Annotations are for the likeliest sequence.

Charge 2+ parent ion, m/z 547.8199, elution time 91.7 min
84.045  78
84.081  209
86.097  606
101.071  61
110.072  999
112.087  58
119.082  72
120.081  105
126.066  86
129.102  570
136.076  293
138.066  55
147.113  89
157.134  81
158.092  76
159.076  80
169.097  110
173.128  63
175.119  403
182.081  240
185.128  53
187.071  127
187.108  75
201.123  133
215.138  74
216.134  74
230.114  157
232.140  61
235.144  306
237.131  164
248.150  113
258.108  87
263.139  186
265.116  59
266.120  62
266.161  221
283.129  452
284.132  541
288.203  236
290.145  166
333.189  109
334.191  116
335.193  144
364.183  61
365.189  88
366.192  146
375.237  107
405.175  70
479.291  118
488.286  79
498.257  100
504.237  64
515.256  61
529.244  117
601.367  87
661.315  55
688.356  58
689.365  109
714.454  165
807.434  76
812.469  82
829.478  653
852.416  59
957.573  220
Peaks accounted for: 175.119 [y1]; 288.203 [y2]; 488.286 [y4]; 601.367 [y5]; 714.454 [y6]; 829.478 [y7]; 957.573 [y8]; 479.291 [y8²⁺]; 266.161 [b2]; 807.434 [b7]; 158.092 [y1-NH3]; 248.150 [b2-H2O]; 84.045 [immonium E-H2O]; 84.081 [immonium K-NH3]; 86.097 [immonium L/I]; 110.072 [immonium H]; 112.087 [immonium R-NH3]
Best match: HKDLIAEIR
Estimated probability: 99%
Mods: none; Theoretical neutral mass: 1093.6244 Da; Matched intensity: 41%; Bonds covered: 7 of 8; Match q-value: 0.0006; Observed mass: 1093.625 Da; Residues the ladder does not order: A6-E7

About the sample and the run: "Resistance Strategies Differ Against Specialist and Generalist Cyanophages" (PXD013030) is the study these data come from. Protein cleavage by trypsin. These are HCD spectra acquired on Q Exactive.